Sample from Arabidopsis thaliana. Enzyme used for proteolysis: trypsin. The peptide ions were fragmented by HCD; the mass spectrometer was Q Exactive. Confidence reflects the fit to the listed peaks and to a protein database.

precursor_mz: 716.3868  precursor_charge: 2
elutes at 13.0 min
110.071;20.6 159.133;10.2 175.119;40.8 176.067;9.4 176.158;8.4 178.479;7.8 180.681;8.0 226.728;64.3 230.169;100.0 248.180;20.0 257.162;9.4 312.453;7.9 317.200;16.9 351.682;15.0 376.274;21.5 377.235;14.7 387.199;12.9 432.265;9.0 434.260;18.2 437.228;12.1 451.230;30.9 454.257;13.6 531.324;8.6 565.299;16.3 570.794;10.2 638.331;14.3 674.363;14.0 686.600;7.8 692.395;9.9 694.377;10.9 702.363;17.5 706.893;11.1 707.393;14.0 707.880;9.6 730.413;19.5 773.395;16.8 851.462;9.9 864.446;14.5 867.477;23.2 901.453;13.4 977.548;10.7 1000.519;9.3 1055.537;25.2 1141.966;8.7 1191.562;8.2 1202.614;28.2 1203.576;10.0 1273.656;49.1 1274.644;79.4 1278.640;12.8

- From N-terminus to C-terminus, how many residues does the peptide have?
  11 residues long.

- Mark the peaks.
    175.119 y1
  531.324 y5
  730.413 y7
  867.477 y8
  1055.537 y10
  377.235 b1
  434.260 b2
  565.299 b3
  702.363 b4
  773.395 b5
  387.199 b5++
  901.453 b6
  451.230 b6++
  1000.519 b7
  257.162 y2-NH3
  570.794 b9-H2O++
  674.363 a4
  707.393 p-H2O++
  707.880 p-NH3++
  110.071 Imm-H
  230.169 whole tag

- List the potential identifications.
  {"(+229.16)-FGMHAQVGTVR": "99%"}

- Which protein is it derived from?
  Magnesium-chelatase subunit ChlI-1, chloroplastic (CHLI1, P16127), residues 283 to 293 (other genes whose proteins hold it: 5).

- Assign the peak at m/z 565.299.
  mz=565.299; ion=b3; description=the first 3 residues (FGM), charge 1+